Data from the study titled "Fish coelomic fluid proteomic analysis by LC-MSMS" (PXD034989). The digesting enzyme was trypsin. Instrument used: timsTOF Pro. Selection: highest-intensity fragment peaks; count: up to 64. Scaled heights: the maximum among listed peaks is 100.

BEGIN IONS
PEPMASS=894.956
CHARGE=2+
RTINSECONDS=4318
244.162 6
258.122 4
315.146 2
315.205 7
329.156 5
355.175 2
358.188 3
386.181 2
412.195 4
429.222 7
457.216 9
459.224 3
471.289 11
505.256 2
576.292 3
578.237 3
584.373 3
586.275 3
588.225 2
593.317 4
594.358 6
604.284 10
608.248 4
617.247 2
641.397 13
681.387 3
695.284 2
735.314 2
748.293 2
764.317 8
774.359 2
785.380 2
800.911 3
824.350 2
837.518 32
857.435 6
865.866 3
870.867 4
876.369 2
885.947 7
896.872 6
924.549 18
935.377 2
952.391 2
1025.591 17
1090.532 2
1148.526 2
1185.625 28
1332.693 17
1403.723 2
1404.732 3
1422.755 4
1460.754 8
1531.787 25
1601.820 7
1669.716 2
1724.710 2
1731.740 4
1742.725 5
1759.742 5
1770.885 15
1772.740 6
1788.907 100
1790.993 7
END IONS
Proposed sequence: WAAGAFC[Carbamidomethyl]TSPVGLGVAPK
Probability correct: 0.99
PTMs: carbamidomethylation on C7
Formula: C82H125N21O22S
Calculated monoisotopic mass: 1787.9029 Da
Explained intensity: 74%
Bond coverage: 13 of 17
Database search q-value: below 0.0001
Neutral mass: 1787.897 Da
Order not shown by the fragments: W1-A2, P10-V11, G14-V15, P17-K18
Assigned peaks: 244.162 (y2 +PK); 315.205 (y3 +A); 471.289 (y5 +GV); 584.373 (y6 +L); 641.397 (y7 +G); 837.518 (y9 +PV); 924.549 (y10 +S); 1025.591 (y11 +T); 1185.625 (y12 +C[Carbamidomethyl]); 593.317 (y12^2+); 1332.693 (y13 +F); 1403.723 (y14 +A); 1460.754 (y15 +G); 1531.787 (y16 +A); 258.122 (b2 +WA); 329.156 (b3 +A); 386.181 (b4 +G); 457.216 (b5 +A); 604.284 (b6 +F); 764.317 (b7 +C[Carbamidomethyl]); 952.391 (b9 +TS); 1148.526 (b11 +PV); 586.275 (b6-H2O); 358.188 (a4); 429.222 (a5); 576.292 (a6); 885.947 (prec-H2O^2+); 1788.907 (prec); 1404.732 (y14 13C)